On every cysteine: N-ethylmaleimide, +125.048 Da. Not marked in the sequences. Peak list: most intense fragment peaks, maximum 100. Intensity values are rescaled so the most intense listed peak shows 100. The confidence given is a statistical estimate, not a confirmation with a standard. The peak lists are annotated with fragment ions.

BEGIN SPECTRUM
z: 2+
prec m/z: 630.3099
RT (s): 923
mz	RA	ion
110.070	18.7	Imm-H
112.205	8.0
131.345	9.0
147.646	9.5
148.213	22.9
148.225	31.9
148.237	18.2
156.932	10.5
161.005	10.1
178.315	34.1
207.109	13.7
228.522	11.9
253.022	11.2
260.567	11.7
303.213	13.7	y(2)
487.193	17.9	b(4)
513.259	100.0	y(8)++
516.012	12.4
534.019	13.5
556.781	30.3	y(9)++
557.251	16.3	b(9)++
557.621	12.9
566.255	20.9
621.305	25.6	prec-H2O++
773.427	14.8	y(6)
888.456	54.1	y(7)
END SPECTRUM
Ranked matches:
#1 FSHDLNQDRK - 99%
Modifications: none | Elemental formula: C53H82N18O18 | Calculated monoisotopic mass: 1258.6054 Da | Intensity explained: 53% | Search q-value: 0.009 | Order not fixed by the main ion series: L5-D8

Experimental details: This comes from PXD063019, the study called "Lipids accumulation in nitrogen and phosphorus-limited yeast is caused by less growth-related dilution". The study's record names Yarrowia lipolytica and Rhodotorula toruloides. Conditions of this sample: strain: IFO0880; material: cells; method: label-free data-dependent acquisition, Orbitrap Fusion Lumos. The protease here was trypsin. Peptide fragmentation: HCD.